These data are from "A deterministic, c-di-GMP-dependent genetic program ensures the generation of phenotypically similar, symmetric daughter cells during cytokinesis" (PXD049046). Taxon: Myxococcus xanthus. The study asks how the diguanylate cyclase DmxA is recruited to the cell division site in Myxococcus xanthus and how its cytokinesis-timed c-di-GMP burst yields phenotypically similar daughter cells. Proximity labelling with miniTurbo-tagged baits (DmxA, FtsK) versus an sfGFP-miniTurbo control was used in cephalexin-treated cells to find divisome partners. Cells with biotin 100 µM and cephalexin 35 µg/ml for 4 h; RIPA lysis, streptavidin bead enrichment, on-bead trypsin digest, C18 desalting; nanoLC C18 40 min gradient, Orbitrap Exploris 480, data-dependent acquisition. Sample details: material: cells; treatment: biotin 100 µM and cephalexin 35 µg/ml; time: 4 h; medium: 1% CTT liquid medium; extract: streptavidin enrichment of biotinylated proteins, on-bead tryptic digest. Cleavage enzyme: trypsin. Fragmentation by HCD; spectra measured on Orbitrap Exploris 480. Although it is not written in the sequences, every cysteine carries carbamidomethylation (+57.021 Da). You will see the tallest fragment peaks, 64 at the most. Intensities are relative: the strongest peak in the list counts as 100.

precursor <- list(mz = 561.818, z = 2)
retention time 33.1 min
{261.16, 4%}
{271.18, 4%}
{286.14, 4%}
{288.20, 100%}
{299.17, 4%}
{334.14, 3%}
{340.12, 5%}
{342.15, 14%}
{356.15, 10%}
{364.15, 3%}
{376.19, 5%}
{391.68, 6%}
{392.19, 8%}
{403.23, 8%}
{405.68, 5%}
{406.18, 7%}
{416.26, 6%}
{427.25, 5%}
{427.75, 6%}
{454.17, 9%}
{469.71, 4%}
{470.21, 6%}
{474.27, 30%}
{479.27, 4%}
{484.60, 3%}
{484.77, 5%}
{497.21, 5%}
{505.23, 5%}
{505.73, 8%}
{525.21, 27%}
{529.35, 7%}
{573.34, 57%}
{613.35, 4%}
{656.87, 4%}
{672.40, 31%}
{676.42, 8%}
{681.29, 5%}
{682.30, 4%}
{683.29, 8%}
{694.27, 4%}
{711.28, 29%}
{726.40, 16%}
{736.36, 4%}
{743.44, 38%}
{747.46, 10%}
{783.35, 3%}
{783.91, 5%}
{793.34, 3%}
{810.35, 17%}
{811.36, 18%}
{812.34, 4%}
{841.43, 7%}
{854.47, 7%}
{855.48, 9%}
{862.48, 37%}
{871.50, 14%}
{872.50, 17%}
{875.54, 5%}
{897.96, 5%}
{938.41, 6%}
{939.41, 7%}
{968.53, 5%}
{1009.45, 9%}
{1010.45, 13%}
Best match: FIDAFLGLAR, very likely, 90%
Modifications: none
Intensity explained: 10%
Cleavages seen: 5 of 9
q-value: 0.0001
Measured neutral mass: 1121.621 Da
Order taken from the database: F1-I2, G7-R10
Ion assignments:
mz,ion
261.16,b2
376.19,b3
416.26,y4
529.35,y5
676.42,y6
747.46,y7
862.48,y8
Further peaks fit a co-eluting peptide: SDHNAWVQAVVADLR, 3+, precursor 560.95. Ions: y2 288.20, b3 340.12, y3 403.23, b4 454.17, y4 474.27, b5 525.21, y5 573.34, y6 672.40, b6 711.28, y7 743.44, b7 810.35, y8 871.50, b8 938.41, b9 1009.45